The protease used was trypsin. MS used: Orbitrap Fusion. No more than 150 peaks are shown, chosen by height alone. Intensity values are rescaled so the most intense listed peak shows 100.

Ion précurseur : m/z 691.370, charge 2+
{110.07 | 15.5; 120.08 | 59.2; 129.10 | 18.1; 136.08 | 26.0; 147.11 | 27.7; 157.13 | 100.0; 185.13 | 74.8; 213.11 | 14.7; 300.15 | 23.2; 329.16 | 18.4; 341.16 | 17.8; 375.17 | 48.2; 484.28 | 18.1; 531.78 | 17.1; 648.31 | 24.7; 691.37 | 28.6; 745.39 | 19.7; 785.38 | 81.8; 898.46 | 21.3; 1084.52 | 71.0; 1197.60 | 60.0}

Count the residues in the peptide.
It has 13 residues.

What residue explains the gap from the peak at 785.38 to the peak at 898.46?
The residue matching the gap of 113.08 is leucine or isoleucine (L/I), residue mass 113.08.

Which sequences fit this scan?
AIIDAIHSGELDK
How sure: 99%
Other possibilities: none

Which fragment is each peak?
110.07 (Imm-H) | 129.10 (y1-18) | 147.11 (y1) | 157.13 (a2) | 185.13 (b2) | 300.15 (int. IDA) | 484.28 (b5) | 648.31 (y6) | 691.37 (parent(2+)) | 785.38 (y7) | 898.46 (y8) | 1084.52 (y10) | 1197.60 (y11)

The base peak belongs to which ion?
m/z: 157.13 | Ion: a2 | Description: the first 2 residues (AI), charge 1+, minus CO

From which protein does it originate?
phosphoenolpyruvate carboxykinase (ATP) (CHLRE_02g141400v5, A8J0N7), residues 504 to 516.